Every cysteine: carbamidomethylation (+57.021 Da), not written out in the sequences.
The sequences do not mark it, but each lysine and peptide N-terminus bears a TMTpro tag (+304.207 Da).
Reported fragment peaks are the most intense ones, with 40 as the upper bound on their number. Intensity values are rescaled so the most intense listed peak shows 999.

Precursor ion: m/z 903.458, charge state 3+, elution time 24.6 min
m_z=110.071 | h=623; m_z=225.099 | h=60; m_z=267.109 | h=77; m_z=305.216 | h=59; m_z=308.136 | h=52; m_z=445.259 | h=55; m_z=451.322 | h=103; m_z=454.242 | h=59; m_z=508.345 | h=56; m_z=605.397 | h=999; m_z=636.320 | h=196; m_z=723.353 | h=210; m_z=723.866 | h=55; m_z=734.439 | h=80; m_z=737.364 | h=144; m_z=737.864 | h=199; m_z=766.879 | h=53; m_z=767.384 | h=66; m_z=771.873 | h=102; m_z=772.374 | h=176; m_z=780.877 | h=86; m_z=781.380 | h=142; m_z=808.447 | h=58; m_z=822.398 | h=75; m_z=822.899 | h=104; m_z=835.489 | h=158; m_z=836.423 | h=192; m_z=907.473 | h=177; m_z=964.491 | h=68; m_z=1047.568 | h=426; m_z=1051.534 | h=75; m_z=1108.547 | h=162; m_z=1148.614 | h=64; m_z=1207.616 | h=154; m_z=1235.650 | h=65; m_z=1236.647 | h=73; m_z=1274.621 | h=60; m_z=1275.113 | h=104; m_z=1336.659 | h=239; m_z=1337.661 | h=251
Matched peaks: 451.32 (y(1)), 508.35 (y(2)), 605.40 (y(3)), 734.44 (y(4)), 835.49 (y(5)), 1047.57 (y(7)), 1148.61 (y(8)), 1235.65 (y(9)), 636.32 (b(3)), 723.35 (b(4)), 907.47 (b(6)), 964.49 (b(7)), 1051.53 (b(8)), 1108.55 (b(9)), 1207.62 (b(10)), 1336.66 (b(11)), 737.36 (b(12)^2+), 780.88 (b(13)^2+), 771.87 (b(13)-H2O^2+), 822.40 (b(14)-H2O^2+), 225.10 (int HS), 267.11 (int EH), 110.07 (imm. H), 305.22 (cleaved tag), 737.86 (b(12)^2+ 13C), 772.37 (b(13)-H2O^2+ 13C), 781.38 (b(13)^2+ 13C), 822.90 (b(14)-H2O^2+ 13C), 1236.65 (y(9) 13C), 1337.66 (b(11) 13C)
Peptide: SEDSIAGSGVEHSTPDTEPGK
Estimated probability: 0.99
Mods: only the fixed ones; Chemical formula: C101[13C]14H184N26[15N]4O44; Intensity explained: 88%; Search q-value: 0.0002; Species: Homo sapiens

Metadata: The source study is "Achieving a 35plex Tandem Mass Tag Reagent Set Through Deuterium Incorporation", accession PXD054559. Species sampled: Homo sapiens. Conditions of this sample: material: cells. The digesting enzyme was trypsin. The method of fragmentation was HCD.